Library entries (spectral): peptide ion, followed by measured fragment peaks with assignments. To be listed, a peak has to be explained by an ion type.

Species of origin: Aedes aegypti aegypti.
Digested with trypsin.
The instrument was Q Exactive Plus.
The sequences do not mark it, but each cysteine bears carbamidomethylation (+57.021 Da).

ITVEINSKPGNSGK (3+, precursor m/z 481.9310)
[102.0551:9.89] [immonium E]
[129.1023:45.70] [y1-H2O+]
[130.0863:12.99] [y1-NH3+]
[147.1127:21.51] [y1+]
[173.1282:63.09] [internal TV-CO]
[183.1126:7.35] [internal TV-H2O]
[187.1438:54.69] [a2+]
[197.1283:20.47] [b2-H2O+]
[201.1231:50.68] [internal TV]
[202.0815:3.11] [internal NS]
[204.1342:15.70] [y2+]
[215.1389:42.38] [b2+]
[216.1355:7.34] [internal SK]
[228.1342:5.72] [internal IN]
[229.1178:36.43] [internal VE]
[243.1332:6.52] [internal EI]
[291.1667:7.10] [y3+]
[296.1949:5.51] [b3-H2O+]
[330.1650:21.61] [internal TVE]
[436.2168:3.42] [y9-NH3++]
[444.7293:14.26] [y9++]
[501.2705:26.95] [y10++]
[541.2741:7.88] [y6-H2O+]
[542.2564:5.87] [y6-NH3+]
[556.7870:15.27] [y11-H2O++]
[559.2833:100.00] [y6+]
[565.7928:24.45] [y11++]
[615.3290:19.70] [y12++]
[665.8491:16.33] [y13++]
[687.3798:14.28] [y7+]
[774.4098:24.43] [y8+]
[871.4265:7.50] [y9-NH3+]
[888.4530:41.16] [y9+]
[984.5065:5.75] [y10-NH3+]
[1001.5362:23.57] [y10+]
[1113.5599:5.69] [y11-NH3+]
[1130.5851:15.72] [y11+]
How sure: 99%

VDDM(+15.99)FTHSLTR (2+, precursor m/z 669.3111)
[110.0715:15.42] [immonium H]
[120.0809:8.62] [immonium F]
[175.1188:34.89] [y1+]
[187.1075:14.76] [a2+]
[215.1023:18.36] [b2+]
[231.0609:3.99] [internal DD]
[259.1388:5.16] [y2-NH3+]
[263.0692:14.75] [internal DM(+15.99)]
[276.1665:18.41] [y2+]
[307.1732:8.33] [y5++]
[330.1291:44.43] [b3+]
[348.6918:4.39] [y6-H2O++]
[357.6975:8.78] [y6++]
[378.0963:16.16] [internal DDM(+15.99)]
[389.2503:16.11] [y3+]
[413.1668:8.02] [b4-CH4SO+]
[431.2313:11.94] [y7++]
[472.7505:25.51] [y8-CH4SO++]
[476.2824:71.97] [y4+]
[477.1641:11.76] [b4+]
[504.7492:22.51] [y8++]
[530.2635:40.87] [y9-CH4SO++]
[553.2590:5.24] [y9-H2O++]
[562.2639:38.48] [y9++]
[587.7771:44.04] [y10-CH4SO++]
[595.3281:4.78] [y5-H2O+]
[610.7707:7.82] [y10-H2O++]
[613.3405:86.91] [y5+]
[619.7770:38.23] [y10++]
[637.3112:85.25] [precursor-CH4SO++]
[660.3035:14.16] [precursor-H2O++]
[661.2795:5.19] [b6-CH4SO+]
[696.3737:5.84] [y6-H2O+]
[697.3659:4.42] [y6-NH3+]
[714.3878:100.00] [y6+]
[843.4408:4.20] [y7-H2O+]
[861.4557:67.33] [y7+]
[944.4925:15.69] [y8-CH4SO+]
[1008.4909:5.73] [y8+]
[1059.5187:19.24] [y9-CH4SO+]
[1123.5193:8.60] [y9+]
[1174.5474:17.86] [y10-CH4SO+]
[1238.5448:7.36] [y10+]
How sure: 99%